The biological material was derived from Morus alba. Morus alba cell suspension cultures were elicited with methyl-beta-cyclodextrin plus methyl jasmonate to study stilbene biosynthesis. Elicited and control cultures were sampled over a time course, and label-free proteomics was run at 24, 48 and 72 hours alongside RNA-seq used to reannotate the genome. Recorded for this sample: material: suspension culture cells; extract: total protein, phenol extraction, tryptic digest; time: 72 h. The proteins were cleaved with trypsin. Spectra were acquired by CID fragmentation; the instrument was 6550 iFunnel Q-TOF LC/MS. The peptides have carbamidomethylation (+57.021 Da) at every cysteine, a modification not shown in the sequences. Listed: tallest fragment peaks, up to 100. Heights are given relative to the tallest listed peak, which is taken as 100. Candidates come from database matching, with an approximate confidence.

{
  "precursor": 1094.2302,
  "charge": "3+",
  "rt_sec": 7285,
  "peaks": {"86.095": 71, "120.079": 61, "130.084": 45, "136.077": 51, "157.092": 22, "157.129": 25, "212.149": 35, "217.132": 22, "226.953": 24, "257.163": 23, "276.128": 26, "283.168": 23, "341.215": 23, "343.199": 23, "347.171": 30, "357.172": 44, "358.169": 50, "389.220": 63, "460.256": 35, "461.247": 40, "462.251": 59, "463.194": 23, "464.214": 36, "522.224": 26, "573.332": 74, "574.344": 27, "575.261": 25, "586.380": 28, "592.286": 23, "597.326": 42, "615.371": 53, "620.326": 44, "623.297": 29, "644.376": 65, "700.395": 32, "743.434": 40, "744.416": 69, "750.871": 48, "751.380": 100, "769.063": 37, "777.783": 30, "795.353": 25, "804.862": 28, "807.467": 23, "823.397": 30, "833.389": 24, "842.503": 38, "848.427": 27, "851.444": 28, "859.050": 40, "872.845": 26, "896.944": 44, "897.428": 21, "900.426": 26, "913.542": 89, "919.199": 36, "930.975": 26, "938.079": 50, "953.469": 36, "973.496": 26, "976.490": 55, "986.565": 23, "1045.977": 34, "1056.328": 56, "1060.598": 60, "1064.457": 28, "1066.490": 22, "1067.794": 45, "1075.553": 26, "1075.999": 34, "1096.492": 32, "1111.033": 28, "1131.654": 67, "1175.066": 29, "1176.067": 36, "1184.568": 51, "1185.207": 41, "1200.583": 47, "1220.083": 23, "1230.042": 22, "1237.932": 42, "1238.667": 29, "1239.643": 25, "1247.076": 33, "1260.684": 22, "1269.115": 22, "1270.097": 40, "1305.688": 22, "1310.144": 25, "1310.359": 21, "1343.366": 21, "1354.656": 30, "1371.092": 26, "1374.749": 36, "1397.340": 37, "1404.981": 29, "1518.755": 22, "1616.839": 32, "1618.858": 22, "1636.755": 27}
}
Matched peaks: 389.220 [y3]; 460.256 [y4]; 573.332 [y5]; 644.376 [y6]; 743.434 [y7]; 842.503 [y8]; 913.542 [y9]; 1060.598 [y10]; 1131.654 [y11]; 1260.684 [y12]; 1374.749 [y13]; 744.416 [y14^2]; 1616.839 [y15]; 1239.643 [b12]; 620.326 [b12^2]; 1354.656 [b13]; 751.380 [b14^2]; 897.428 [b16^2]; 1111.033 [b20^2]; 1184.568 [b21^2]; 1220.083 [b22^2]; 130.084 [y1-NH3]; 257.163 [y2-H2O]; 462.251 [b5-H2O]; 1066.490 [b19-H2O^2]; 1176.067 [b21-NH3^2]; 1310.144 [b24-H2O^2]; 86.095 [imm. L/I]; 120.079 [imm. F]; 136.077 [imm. Y]
Call: AISHAGLEAFQ[+0.9840]IDFYEINEAFAVVALANQK
Estimated confidence: 0.80